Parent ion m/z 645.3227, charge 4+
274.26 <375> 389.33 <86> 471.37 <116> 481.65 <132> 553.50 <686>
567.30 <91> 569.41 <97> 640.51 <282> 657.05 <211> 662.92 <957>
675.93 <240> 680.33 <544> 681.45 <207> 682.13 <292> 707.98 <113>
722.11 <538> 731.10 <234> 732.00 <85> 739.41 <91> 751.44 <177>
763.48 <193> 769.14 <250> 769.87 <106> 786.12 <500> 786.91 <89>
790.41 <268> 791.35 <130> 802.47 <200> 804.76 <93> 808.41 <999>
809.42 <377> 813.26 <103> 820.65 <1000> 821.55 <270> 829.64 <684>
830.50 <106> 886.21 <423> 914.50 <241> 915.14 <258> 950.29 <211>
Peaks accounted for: 274.26 (y2), 389.33 (y3), 680.33 (y6), 751.44 (y7), 808.41 (y8), 471.37 (b8++), 640.51 (b11++), 722.11 (b12++), 786.12 (b13++), 829.64 (b14++), 553.50 (b14+++), 886.21 (b15++), 914.50 (b16++), 950.29 (b17++), 662.92 (b18+++), 790.41 (y8-H2O), 820.65 (b14-H2O++), 681.45 (y6 isotope), 791.35 (y8-H2O isotope), 809.42 (y8 isotope)
Best hit: KLENFHGDLPQYQSLGASGFDVR
Certainty: 99%
PTMs: none | Theoretical neutral mass: 2577.2612 Da | Explained intensity: 73% | Bond coverage: 11 of 22 | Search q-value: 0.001 | Protein: Deoxyuridine 5'-triphosphate nucleotidohydrolase (dut, P61906) | Residues: 10-32 | Organism: Bdellovibrio bacteriovorus

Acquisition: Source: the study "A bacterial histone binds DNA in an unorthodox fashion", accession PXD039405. Sample details: organism: Bdellovibrio bacteriovorus; material: cells; extract: sucrose gradient top fraction (soluble cytosolic proteins); method: LTQ Orbitrap Velos, CID, 120 min stepped gradient. The digesting enzyme was trypsin. Frag. method: CID. Expect fragment mass errors of up to 0.5 m/z.